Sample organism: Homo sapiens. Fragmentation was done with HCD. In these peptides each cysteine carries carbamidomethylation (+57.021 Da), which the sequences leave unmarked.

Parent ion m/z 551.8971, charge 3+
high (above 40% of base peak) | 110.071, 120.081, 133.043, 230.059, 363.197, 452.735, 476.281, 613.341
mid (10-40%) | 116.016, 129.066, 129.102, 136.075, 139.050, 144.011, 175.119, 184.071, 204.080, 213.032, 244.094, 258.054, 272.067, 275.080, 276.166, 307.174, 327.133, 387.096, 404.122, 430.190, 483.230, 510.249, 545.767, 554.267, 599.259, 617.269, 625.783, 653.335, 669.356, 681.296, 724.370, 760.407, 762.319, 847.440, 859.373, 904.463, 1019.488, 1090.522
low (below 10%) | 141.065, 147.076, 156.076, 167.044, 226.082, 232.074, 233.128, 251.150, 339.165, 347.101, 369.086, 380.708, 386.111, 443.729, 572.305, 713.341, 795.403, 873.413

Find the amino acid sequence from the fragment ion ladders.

Converting the precursor at m/z 551.8971 (3+) to neutral mass gives 1652.669 Da.

From a start of water plus a proton (19.018), the y ions read from the C-terminal end:
y1 175.119: +156.101 = R
y2 276.166: +101.047 = T
y3 363.197: +87.031 = S
y4 476.281: +113.084 = L/I
y5 613.341: +137.060 = H
y6 760.407: +147.066 = F
y7 847.440: +87.033 = S
y8 904.463: +57.023 = G
y9 1019.488: +115.025 = D
y10 1090.522: +71.034 = A
Last y ion to whole peptide (MH+): 563.15 = a gap, not read here

b series, reading in from the N-terminus, initial value a proton (1.007):
b2 275.080: +274.073 = perhaps C(+57.02) + N (order unknown)
b3 404.122: +129.042 = E

From b 404.122, y 1090.522 and the neutral mass: 160.04 = C(+57.02)

Combined: (274.073 Da)ECADGSFHLSTR. These steps give only the mass of each gap. Each L may be isoleucine.

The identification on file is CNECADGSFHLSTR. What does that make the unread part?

274.073: C(+57.02)N, 274.074 by calculation
Its calculated mass is 1652.667 Da, and the precursor gives 1652.669.

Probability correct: 0.99
Annotated peaks:
a(1): 133.043
y(4): 476.281
y(3): 363.197
y(8)++: 452.735
imm(H): 110.071
y(5): 613.341
imm(F): 120.081
y(5)++: 307.174
b(2): 275.080
y(9)++: 510.249
b(3): 404.122
y(10)++: 545.767
y(8): 904.463
b(2)-NH3: 258.054
y(1): 175.119
y(9): 1019.488
y(6): 760.407
b(3)-NH3: 387.096
y(11)++: 625.783
y(10): 1090.522
int CA-CO: 204.080
y(11)-NH3++: 617.269
int NE: 244.094
y(12)-H2O++: 681.296
y(2): 276.166
y(7): 847.440
y(6)++: 380.708
int NE-H2O: 226.082
int CA: 232.074
b(3)-H2O: 386.111
int CAD: 347.101
y(8)-H2O++: 443.729
int HL: 251.150